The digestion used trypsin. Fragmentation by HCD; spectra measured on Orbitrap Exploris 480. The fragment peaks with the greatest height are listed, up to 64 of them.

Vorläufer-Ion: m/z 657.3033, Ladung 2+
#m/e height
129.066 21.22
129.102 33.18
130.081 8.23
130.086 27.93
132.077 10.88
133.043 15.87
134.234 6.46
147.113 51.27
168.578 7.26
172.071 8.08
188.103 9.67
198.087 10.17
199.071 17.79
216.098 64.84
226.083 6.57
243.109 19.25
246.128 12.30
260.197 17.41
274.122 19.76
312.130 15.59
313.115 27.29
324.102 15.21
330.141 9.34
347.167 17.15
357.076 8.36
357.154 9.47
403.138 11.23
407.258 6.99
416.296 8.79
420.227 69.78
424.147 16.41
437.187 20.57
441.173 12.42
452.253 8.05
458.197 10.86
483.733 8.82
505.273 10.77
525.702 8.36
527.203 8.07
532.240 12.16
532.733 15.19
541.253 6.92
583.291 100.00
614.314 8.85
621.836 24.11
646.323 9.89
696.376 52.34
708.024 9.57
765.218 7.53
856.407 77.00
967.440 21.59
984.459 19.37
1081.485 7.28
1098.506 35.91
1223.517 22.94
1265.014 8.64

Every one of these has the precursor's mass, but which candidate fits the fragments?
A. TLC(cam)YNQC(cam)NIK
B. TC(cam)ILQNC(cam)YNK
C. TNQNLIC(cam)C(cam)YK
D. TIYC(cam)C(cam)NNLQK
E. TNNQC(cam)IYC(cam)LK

E, TNNQC(cam)IYC(cam)LK.

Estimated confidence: 99%
Ions assigned:
y_1-H2O	129.10
y_1-NH3	130.09
immonium C(cam)	133.04
y_1	147.11
a_2	188.10
b_2-H2O	198.09
b_2-NH3	199.07
b_2	216.10
internal NQ	243.11
internal C(cam)I-CO	246.13
y_2	260.20
internal C(cam)I	274.12
b_3-H2O	312.13
b_3-NH3	313.12
internal YC(cam)	324.10
b_3	330.14
internal NNQ	357.15
internal NQC(cam)	403.14
y_3	420.23
internal C(cam)IY	437.19
b_4-NH3	441.17
b_4	458.20
y_4	583.29
y_5	696.38
y_6	856.41
y_7-NH3	967.44
y_7	984.46
y_8-NH3	1081.49
y_8	1098.51